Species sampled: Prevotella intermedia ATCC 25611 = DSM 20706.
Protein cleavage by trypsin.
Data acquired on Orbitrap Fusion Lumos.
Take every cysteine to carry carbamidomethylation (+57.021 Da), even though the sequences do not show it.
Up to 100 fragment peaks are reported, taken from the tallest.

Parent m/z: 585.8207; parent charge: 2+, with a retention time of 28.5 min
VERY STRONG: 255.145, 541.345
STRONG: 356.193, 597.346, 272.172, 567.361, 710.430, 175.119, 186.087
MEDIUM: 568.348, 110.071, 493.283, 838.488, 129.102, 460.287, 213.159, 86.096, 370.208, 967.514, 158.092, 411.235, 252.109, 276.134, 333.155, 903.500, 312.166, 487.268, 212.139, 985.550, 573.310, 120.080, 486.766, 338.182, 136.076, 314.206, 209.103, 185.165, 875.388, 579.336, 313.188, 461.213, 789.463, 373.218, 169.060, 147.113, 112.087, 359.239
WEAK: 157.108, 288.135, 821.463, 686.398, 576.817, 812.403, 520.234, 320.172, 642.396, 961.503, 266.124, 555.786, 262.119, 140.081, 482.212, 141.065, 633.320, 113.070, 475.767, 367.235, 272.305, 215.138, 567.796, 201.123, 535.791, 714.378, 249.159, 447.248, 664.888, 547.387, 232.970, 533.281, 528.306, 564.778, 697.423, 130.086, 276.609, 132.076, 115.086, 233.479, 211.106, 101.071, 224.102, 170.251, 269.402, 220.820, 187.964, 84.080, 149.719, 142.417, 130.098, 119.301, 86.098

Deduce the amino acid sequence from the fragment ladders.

The precursor ion (m/z 585.8207, charge 2+) has a neutral mass of 1169.627 Da.

The y series is read from the C-terminus and starts from water plus a proton (19.018):
y1 175.119: +156.101 = R
y3 359.239: +184.120 = a gap (could be A + L/I, in either order)
y4 460.287: +101.048 = T
y5 597.346: +137.059 = H
y6 710.430: +113.084 = L/I
y7 838.488: +128.058 = Q
y8 985.550: +147.062 = F
End of the y ladder to MH+: 185.08 = a gap (could be A + N, or G + Q, in either order)

b series, reading in from the N-terminus, initial value a proton (1.007):
b2 186.087: +185.080 = a gap (could be A + N, or G + Q, in either order)
b3 333.155: +147.068 = F
b4 461.213: +128.058 = Q
b ion 812.403: +351.190 = residues left unassigned
Last b -> MH+ - H2O (whole peptide): 340.22 = residues left unassigned

That gives [185.080]FQLHT[184.120]R; these steps do not settle the rest. Read L as L or I.

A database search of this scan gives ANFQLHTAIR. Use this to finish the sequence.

185.080 Da is AN, whose residues add up to 185.080.
184.120 Da is AI, whose residues add up to 184.121.
Total: 1169.631 Da calculated, 1169.627 Da from the precursor.

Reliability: confident, 99%
Assigned peaks: y5 at 597.346, y6 at 710.430, y1 at 175.119, b2 at 186.087, imm(H) at 110.071, y8++ at 493.283, y7 at 838.488, y4 at 460.287, imm(L/I) at 86.096, a2 at 158.092, y7-NH3++ at 411.235, b3 at 333.155, y8 at 985.550, imm(F) at 120.080, y5-H2O at 579.336, b4 at 461.213, b2-NH3 at 169.060, imm(R-NH3) at 112.087, y3 at 359.239, y1-H2O at 157.108, y7-NH3 at 821.463, parent-H2O++ at 576.817, b7 at 812.403, imm(Q) at 101.071